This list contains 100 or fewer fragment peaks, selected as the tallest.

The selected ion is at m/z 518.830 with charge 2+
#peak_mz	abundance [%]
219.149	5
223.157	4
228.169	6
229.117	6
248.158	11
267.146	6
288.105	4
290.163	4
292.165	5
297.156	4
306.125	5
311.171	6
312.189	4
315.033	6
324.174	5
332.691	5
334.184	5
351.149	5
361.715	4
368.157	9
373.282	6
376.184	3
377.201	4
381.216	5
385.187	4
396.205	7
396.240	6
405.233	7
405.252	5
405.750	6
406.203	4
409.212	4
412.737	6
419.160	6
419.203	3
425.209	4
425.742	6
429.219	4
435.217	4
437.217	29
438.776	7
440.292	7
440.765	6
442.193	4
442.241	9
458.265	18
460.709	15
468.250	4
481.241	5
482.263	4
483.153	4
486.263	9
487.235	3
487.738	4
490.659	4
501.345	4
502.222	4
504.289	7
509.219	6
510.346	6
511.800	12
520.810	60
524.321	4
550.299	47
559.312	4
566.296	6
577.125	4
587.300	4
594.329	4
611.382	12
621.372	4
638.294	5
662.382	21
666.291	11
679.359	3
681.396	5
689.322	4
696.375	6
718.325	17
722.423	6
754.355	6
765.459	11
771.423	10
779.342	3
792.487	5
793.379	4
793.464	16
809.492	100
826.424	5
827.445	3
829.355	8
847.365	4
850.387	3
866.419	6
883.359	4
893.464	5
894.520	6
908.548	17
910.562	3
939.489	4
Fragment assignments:
  373.282 y3 +ILK
  510.346 y4 +H
  611.382 y5 +T
  809.492 y7 +PT
  405.252 y7^2+
  908.548 y8 +V
  228.169 b2 +KV
  332.691 b6^2+
  396.240 y7-H2O^2+
  324.174 b6-NH3^2+
  437.217 internal PTTH
  550.299 internal PTTHI
  405.750 y7^2+ 13C
Rank 1: KVPTTHILK, 90%
PTMs: none
Elemental formula: C48H85N13O12
Matched intensity: 30%
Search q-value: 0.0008
Protein match: HipA-related phosphatidylinositol 3/4-kinase (CCNA_02821, A0A0H3CA27)
Protein positions: 179-187
Taxon: Caulobacter vibrioides

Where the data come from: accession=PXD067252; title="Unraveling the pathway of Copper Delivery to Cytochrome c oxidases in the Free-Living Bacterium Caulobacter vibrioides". Derived from Caulobacter vibrioides NA1000. Conditions of this sample: strain: NA1000; material: whole cells. Cleaved with trypsin. MS used: timsTOF Pro.